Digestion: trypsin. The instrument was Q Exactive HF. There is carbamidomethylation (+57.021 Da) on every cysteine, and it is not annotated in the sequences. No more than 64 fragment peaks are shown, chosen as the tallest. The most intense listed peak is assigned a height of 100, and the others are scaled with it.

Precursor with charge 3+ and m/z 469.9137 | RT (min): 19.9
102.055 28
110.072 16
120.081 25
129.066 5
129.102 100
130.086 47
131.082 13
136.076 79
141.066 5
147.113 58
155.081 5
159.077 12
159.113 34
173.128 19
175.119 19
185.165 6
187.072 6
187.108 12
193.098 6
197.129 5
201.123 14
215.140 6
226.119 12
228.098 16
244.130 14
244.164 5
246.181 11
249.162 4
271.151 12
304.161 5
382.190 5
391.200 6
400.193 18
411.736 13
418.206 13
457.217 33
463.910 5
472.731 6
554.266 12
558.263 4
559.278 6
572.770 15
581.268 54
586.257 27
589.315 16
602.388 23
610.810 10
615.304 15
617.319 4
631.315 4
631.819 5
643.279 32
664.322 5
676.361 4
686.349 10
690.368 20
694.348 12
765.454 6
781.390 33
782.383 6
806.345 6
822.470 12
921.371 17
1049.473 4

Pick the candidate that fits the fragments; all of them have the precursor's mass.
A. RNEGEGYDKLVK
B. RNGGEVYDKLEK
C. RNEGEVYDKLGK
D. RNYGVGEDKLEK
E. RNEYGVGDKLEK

Answer: A
The b and y ion matches total 15 for A, 4 for B, 9 for C, 3 for D and 4 for E.

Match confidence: very high, 99%
Fragment ions: 102.06 immonium E; 129.10 y1-H2O; 130.09 y1-NH3; 136.08 immonium Y; 147.11 y1; 159.08 internal EG-CO; 187.07 internal EG; 244.13 internal DK; 246.18 y2; 271.15 b2; 400.19 b3; 411.74 y7 2+; 457.22 b4; 463.91 precursor-H2O 3+; 558.26 a5; 572.77 b10-H2O 2+; 586.26 b5; 602.39 y5; 631.32 b11 2+; 631.82 b11 2+ 13C; 643.28 b6; 765.45 y6; 806.35 b7; 822.47 y7; 921.37 b8; 1049.47 b9